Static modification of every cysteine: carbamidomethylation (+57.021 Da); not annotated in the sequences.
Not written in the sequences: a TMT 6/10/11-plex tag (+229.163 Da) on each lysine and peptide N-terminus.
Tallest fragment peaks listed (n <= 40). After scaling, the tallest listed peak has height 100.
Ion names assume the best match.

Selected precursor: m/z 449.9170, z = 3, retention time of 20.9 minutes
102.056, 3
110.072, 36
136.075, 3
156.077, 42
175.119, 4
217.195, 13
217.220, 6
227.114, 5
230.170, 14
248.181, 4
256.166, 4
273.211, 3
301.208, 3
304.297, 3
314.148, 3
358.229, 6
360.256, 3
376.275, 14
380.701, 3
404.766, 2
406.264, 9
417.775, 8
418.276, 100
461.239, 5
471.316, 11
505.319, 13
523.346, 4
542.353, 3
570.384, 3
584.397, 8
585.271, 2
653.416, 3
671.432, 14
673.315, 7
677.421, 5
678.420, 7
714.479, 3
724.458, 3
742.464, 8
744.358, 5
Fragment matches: 376.28 -> y(1) +K | 505.32 -> y(2) +E | 301.21 -> b(1) +A | 461.24 -> b(2) +C | 673.32 -> b(4) +PD | 744.36 -> b(5) +A | 273.21 -> a(1) | 102.06 -> imm(E) | 230.17 -> tag ion
Proposed sequence: ACPDAVEK
Match confidence: high, 90%
Lower-ranked matches: none
Modified residues: only the fixed ones; Theoretical neutral mass: 1346.7270 Da; Precursor mass error: +1.6 ppm; Intensity explained: 17%; Protein: Thrombospondin type-1 domain-containing protein 7A (Thsd7a, F1MA97); Order not fixed by the main ion series: P3-D4

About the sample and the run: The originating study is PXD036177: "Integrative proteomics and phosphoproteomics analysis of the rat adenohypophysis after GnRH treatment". The sample comes from Rattus norvegicus. Recorded for this sample: material: adenohypophysis; multiplexed conditions: negative control and GnRH (gonadorelin) treated. Digestion was done with trypsin. Instrument and fragmentation method: Q Exactive HF, HCD.